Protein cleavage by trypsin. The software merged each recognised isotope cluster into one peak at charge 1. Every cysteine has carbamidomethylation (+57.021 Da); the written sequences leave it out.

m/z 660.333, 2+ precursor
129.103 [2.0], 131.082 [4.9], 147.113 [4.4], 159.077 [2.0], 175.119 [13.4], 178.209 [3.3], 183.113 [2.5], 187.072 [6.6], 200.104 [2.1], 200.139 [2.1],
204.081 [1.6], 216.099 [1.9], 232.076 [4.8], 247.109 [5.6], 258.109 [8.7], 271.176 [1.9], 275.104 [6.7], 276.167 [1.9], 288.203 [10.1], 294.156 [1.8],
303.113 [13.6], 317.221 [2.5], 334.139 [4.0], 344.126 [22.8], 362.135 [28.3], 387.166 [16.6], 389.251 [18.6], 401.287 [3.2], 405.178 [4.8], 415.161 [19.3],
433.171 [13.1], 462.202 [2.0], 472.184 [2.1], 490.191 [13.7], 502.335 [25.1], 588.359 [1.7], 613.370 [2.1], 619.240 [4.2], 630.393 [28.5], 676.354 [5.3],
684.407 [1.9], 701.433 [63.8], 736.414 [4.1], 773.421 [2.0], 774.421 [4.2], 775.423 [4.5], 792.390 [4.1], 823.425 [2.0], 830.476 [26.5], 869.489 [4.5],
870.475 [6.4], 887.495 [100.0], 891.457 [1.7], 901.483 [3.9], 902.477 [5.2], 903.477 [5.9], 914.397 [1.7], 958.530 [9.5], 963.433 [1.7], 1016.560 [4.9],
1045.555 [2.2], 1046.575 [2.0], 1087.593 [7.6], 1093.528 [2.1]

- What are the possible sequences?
  (-17.03)-QYSAGEAQLTLR (high, 99%)

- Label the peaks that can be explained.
  131.082 internal-SA-CO, 159.077 internal-SA, 175.119 y1, 187.072 internal-GE, 200.104 internal-AQ, 216.099 internal-SAG, 247.109 a2, 258.109 internal-AGE, 271.176 y2-NH3, 275.104 b2, 288.203 y2, 334.139 a3, 344.126 b3-H2O, 362.135 b3, 389.251 y3, 405.178 a4, 415.161 b4-H2O, 433.171 b4, 462.202 a5, 472.184 b5-H2O, 490.191 b5, 502.335 y4, 613.370 y5-NH3, 619.240 b6, 630.393 y5, 684.407 y6-NH3, 701.433 y6, 830.476 y7, 869.489 y8-H2O, 870.475 y8-NH3, 887.495 y8, 914.397 b9-NH3, 958.530 y9, 1045.555 y10